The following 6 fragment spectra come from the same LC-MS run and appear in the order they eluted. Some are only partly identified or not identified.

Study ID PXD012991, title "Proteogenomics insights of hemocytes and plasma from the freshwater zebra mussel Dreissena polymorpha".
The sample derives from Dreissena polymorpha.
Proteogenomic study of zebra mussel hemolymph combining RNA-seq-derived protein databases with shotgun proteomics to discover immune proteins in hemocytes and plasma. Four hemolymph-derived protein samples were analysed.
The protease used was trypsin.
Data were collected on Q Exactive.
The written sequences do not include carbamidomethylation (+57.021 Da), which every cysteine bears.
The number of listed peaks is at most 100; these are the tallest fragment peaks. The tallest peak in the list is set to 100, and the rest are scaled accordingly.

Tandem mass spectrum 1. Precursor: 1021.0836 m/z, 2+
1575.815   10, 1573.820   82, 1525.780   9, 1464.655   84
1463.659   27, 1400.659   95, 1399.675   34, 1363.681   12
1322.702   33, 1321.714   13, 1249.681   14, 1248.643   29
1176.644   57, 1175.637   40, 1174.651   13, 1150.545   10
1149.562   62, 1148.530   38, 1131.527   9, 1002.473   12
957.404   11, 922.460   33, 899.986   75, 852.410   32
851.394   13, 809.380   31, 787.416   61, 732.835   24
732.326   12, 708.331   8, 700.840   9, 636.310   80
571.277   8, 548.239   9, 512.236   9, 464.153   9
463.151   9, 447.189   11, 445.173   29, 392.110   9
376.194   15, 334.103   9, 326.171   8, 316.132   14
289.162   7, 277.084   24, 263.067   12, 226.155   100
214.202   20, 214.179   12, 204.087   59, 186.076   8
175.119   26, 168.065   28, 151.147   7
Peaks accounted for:
1573.820: y13
899.986: y15 2+
787.416: y13 2+
922.460: y7
809.380: y6
1248.643: y10
175.119: y1
1363.681: y11
708.331: y5
326.171: internal PID
571.277: y4
ID: IKPKPIDVQVITHHMQR picked at isotope +1, probability 99%

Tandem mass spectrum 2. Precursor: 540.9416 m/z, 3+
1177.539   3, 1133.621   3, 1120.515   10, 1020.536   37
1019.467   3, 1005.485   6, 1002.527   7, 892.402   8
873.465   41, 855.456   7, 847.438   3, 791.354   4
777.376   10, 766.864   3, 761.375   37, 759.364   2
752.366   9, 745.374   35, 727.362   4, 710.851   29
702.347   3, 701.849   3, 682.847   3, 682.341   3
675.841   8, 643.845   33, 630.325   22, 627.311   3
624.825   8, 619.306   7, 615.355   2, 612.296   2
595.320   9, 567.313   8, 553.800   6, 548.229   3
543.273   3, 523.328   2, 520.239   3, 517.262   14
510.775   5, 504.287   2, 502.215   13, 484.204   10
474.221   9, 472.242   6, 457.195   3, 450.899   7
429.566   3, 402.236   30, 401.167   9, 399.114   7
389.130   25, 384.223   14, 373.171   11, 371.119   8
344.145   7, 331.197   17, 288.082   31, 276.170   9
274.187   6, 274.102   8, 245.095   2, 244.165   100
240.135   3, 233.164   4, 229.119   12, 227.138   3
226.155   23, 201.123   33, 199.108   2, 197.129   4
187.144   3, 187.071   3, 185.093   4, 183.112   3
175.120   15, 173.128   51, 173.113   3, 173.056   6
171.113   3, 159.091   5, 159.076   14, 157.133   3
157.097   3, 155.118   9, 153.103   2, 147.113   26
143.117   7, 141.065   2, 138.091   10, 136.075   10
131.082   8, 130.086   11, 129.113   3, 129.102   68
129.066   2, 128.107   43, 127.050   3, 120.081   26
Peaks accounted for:
244.165: y2
129.102: y1-H2O
173.128: a2
873.465: y8
1020.536: y9
761.375: y14 2+
745.374: y7
201.123: b2
288.082: internal GDD
402.236: y4
710.851: y13 2+
120.081: immonium F
147.113: y1
389.130: internal TGDD
226.155: y2-H2O
331.197: y3
517.262: y5
159.076: internal TG
384.223: y4-H2O
229.119: internal DL
130.086: y1-NH3
373.171: b4
752.366: y14-H2O 2+
401.167: internal GDDL
276.170: internal FK
567.313: y10 2+
274.102: internal TGD
624.825: y11 2+
131.082: internal TG-CO
344.145: internal DDL
855.456: y8-H2O
1002.527: y9-H2O
173.056: internal GD
472.242: internal KDID
510.775: y9 2+
185.093: internal SP
727.362: y7-H2O
1133.621: y10
682.847: y12 2+ 13C
240.135: b3-H2O
682.341: y12 2+
183.112: b2-H2O
702.347: y13-H2O 2+ 13C
187.071: internal DA
157.097: y3-H2O 2+
701.849: y13-H2O 2+
227.138: y2-NH3
141.065: internal TG-H2O
ID: VTGDDLFKDIDASPK, probability 75%; or none of these, probability 25%

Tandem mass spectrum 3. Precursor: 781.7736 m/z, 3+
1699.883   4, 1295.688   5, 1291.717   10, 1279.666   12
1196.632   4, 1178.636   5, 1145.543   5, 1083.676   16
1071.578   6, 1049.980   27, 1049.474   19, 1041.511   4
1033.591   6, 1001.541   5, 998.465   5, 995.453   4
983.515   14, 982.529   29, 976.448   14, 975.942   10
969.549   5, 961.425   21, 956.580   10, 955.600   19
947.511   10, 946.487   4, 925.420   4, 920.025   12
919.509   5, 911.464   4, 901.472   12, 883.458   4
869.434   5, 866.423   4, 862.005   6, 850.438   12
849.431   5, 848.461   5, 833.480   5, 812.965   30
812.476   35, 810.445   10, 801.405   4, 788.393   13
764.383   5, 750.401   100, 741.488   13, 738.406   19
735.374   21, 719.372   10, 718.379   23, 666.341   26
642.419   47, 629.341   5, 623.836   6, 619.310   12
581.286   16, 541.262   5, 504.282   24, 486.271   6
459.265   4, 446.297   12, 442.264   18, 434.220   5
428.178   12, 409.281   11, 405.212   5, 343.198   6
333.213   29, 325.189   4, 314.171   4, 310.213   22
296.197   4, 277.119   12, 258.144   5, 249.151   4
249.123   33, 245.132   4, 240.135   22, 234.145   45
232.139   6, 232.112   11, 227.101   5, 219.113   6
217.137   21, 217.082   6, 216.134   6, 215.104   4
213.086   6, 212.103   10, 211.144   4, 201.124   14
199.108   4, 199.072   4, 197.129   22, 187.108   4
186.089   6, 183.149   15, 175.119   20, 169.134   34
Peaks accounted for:
642.419: y6
234.145: y2
812.476: y15 2+
249.123: a2
333.213: y3
504.282: b4
718.379: b6
310.213: internal PVI
442.264: internal KVDV
1083.676: y10
741.488: y7
619.310: b5
277.119: b2
446.297: y4
428.178: internal PNSE
409.281: internal VPVI
343.198: internal KVD
862.005: y16 2+
216.134: y2-H2O
486.271: b4-H2O
541.262: internal PNSEI
405.212: b3
919.509: y17 2+
1145.543: b10
911.464: b8-H2O
314.171: internal VDV
296.197: internal VVP
1699.883: b15
ID: FEKVDVPNSEIKDVVPVIVSK picked at isotope +2, probability 99%

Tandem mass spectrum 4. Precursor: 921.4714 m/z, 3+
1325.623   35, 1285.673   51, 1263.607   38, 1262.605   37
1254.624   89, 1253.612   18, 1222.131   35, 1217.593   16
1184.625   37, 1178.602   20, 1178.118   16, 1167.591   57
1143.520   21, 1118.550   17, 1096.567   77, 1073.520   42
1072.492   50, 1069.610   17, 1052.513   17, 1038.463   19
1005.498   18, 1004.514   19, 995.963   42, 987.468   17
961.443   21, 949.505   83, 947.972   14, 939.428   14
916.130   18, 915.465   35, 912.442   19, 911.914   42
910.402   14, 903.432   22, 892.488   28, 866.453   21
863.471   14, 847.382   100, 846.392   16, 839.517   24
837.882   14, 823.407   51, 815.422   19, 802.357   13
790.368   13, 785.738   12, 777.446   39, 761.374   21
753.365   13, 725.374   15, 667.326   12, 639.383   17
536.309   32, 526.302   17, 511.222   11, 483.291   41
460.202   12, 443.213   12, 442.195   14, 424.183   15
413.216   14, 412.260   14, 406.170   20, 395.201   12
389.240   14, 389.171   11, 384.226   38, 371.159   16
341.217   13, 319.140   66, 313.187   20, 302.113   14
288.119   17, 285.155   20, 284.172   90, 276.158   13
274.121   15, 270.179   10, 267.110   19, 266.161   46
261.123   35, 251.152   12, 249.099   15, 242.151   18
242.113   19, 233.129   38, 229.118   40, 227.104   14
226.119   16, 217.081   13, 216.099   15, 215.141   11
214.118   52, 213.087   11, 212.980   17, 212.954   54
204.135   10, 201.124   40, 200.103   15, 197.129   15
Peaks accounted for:
284.172: y2
319.140: b3
1167.591: y10-NH3
1285.673: y11
266.161: y2-H2O
995.963: b19-H2O 2+
911.914: b17 2+
1263.607: b12-H2O
1184.625: y10
903.432: y16-H2O 2+
961.443: b18 2+
866.453: b8
406.170: b4
912.442: y16 2+
1004.514: y18 2+
526.302: y4
1052.513: b20-H2O 2+
1069.610: y9
639.383: y5
846.392: b16 2+
1178.118: y21 2+
725.374: a7
947.972: y17 2+
302.113: b3-NH3
837.882: b16-NH3 2+
413.216: y3
753.365: b7
395.201: y3-H2O
ID: NGFSPLHLASQEGHTDMVSLLLEHK picked at isotope +2, probability 99%

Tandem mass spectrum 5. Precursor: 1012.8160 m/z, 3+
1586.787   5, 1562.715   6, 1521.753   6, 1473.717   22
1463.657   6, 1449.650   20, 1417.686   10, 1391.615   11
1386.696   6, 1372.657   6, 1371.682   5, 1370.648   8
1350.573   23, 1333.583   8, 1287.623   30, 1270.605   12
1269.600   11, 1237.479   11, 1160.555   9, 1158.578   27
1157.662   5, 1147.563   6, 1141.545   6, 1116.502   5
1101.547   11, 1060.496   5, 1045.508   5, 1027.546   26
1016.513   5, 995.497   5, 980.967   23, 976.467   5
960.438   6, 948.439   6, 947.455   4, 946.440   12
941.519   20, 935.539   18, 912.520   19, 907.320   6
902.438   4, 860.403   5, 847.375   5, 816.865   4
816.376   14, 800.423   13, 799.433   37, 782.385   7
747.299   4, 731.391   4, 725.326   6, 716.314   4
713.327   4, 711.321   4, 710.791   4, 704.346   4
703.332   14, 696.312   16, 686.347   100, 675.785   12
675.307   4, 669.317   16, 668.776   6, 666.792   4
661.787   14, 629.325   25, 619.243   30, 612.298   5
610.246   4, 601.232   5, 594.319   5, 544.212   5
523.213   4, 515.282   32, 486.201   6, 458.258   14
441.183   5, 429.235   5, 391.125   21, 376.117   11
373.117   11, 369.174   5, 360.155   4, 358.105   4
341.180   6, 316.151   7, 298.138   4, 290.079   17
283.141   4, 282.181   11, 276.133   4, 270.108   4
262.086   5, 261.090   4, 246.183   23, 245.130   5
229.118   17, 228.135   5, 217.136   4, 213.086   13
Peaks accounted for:
941.519: y8
696.312: b13 2+
1270.605: b23 2+
1391.615: b13
1101.547: y9
1147.563: b11
594.319: y5
860.403: b8
713.327: b7
276.133: b2
ID: FQATGHAFSTVEDLLNAMCPHLVQYGK picked at isotope +2, probability 60%; or FQATGHAFSTVEDLLN[Deamidated]AMCPHLVQYGK picked at isotope +1, probability 25%
The extra dalton could be deamidation or an isotope peak.

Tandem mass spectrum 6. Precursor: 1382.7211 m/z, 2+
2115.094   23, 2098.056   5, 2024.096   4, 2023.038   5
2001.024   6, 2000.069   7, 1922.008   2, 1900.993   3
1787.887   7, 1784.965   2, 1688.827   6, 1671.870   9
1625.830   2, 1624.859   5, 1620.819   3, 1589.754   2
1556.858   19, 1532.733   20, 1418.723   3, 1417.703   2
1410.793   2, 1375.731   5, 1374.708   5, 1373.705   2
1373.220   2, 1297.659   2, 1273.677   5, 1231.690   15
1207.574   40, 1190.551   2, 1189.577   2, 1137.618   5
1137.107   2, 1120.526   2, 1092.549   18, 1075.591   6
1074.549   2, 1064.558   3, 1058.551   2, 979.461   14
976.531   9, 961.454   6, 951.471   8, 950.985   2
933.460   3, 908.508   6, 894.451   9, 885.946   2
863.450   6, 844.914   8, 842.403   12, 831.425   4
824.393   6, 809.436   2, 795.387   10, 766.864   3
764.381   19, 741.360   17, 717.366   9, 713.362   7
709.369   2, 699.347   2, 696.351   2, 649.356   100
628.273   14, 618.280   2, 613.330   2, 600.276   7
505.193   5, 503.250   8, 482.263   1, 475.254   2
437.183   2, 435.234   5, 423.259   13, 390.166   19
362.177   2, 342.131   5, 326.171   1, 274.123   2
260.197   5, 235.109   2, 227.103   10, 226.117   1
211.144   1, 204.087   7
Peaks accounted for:
649.356: y5
1207.574: b10
2115.094: b19
1532.733: b13
390.166: internal PEY
1556.858: y14
764.381: y6
1092.549: b9
741.360: b6
1231.690: y11
979.461: b8
628.273: b5
423.259: y3
842.403: b7
795.387: b14 2+
227.103: internal PE
976.531: y8
1671.870: y15
894.451: b16 2+
844.914: b15 2+
503.250: internal PEYL
951.471: a8
2000.069: b18
1787.887: b16
600.276: a5
713.362: a6
961.454: b8-H2O
1688.827: b15
824.393: b7-H2O
1075.591: y9
863.450: y7
1137.618: y20 2+ 13C
505.193: internal DPEY
260.197: y2
342.131: internal DPE
2023.038: y18
1900.993: b17
766.864: b13 2+
1074.549: b9-H2O
1373.220: precursor-H2O 2+
1417.703: b12
235.109: a2
1189.577: b10-H2O
1784.965: y16
950.985: b17 2+
709.369: b12 2+
1922.008: y17
1137.107: y20 2+
1589.754: b14
1373.705: precursor-NH3 2+
326.171: internal IDP
482.263: internal PIDGV
211.144: internal PI
ID: DFIDHLTHIDPIDGVVLVDPEYLK picked at isotope +1, probability 99%